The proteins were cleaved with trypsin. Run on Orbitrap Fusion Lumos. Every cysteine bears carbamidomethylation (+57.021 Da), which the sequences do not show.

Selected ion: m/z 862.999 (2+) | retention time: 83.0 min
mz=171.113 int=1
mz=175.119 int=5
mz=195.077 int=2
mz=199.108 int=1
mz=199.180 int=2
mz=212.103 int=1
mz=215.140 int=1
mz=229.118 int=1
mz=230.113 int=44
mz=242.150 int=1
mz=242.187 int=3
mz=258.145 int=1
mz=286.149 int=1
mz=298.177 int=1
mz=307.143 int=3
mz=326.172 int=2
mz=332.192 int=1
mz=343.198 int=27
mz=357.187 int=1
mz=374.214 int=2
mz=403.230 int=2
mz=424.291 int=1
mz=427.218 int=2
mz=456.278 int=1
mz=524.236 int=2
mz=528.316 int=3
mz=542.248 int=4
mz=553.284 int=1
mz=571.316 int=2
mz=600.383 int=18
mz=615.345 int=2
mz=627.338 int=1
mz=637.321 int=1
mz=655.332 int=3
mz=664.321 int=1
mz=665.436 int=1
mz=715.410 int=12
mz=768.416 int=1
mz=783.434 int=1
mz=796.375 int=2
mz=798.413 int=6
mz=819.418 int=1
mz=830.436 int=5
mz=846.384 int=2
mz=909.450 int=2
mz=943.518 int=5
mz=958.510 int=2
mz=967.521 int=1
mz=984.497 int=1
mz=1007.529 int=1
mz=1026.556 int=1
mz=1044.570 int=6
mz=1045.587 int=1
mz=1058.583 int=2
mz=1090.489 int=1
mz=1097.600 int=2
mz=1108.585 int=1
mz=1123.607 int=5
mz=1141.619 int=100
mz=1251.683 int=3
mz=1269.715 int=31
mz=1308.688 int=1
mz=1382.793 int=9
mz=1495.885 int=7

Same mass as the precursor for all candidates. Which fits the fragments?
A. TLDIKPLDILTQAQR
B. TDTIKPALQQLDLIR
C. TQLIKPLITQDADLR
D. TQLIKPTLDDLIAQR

D

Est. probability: 99%
Explained peaks:
| m/z | ion |
|---|---|
| 171.113 | internal PT-CO |
| 175.119 | y1 |
| 199.108 | internal PT |
| 212.103 | b2-H2O |
| 215.140 | internal TL |
| 229.118 | internal LD |
| 230.113 | b2 |
| 242.150 | internal QL |
| 242.187 | internal IK |
| 286.149 | y2-NH3 |
| 326.172 | b3-NH3 |
| 343.198 | b3 |
| 357.187 | y3-NH3 |
| 374.214 | y3 |
| 427.218 | internal PTLD |
| 456.278 | b4 |
| 542.248 | internal PTLDD |
| 571.316 | y10^2 |
| 600.383 | y5 |
| 655.332 | internal PTLDDL |
| 715.410 | y6 |
| 830.436 | y7 |
| 943.518 | y8 |
| 1026.556 | y9-H2O |
| 1044.570 | y9 |
| 1108.585 | b10-NH3 |
| 1123.607 | y10-H2O |
| 1141.619 | y10 |
| 1269.715 | y11 |
| 1382.793 | y12 |
| 1495.885 | y13 |